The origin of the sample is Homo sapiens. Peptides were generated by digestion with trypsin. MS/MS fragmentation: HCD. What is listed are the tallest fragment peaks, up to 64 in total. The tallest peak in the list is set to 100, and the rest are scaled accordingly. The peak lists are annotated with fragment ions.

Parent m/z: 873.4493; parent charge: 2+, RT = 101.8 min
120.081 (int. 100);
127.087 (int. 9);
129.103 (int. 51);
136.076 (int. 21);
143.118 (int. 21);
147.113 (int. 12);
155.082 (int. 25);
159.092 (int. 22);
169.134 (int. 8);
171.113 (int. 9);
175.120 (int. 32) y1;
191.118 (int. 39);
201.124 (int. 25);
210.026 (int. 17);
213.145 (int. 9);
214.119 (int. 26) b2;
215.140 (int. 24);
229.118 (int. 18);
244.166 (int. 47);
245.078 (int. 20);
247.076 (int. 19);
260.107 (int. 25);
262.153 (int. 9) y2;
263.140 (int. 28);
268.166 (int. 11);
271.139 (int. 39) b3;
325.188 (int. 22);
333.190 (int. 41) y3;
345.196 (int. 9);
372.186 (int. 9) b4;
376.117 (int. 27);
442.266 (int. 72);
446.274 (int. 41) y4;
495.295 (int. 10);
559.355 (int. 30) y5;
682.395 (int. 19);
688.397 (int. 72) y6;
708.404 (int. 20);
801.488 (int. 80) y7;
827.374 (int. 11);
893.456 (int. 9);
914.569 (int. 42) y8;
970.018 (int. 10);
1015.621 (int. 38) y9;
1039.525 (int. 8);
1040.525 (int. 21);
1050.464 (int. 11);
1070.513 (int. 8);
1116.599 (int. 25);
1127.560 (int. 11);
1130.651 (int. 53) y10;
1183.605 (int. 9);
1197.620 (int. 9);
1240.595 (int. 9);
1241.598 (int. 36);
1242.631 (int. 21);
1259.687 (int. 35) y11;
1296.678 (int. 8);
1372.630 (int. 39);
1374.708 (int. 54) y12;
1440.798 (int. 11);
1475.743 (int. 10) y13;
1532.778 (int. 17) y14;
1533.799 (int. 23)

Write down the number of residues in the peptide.
The peptide is 16 residues long.

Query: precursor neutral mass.
Take the m/z, subtract 1.00728, multiply what remains by 2, and you get 1744.884 Da.

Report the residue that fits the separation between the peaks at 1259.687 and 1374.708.
The spacing comes out at 115.021. That corresponds to aspartate (D), residue mass 115.027.

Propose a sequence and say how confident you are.
* (+43.01)-GLGTDEDTLIEILASR: secure, 99%

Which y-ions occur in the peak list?
y1, y2, y3, y4, y5, y6, y7, y8, y9, y10, y11, y12, y13 and y14.

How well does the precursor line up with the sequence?
A theoretical m/z of 873.4494 puts the error at -0.1 ppm.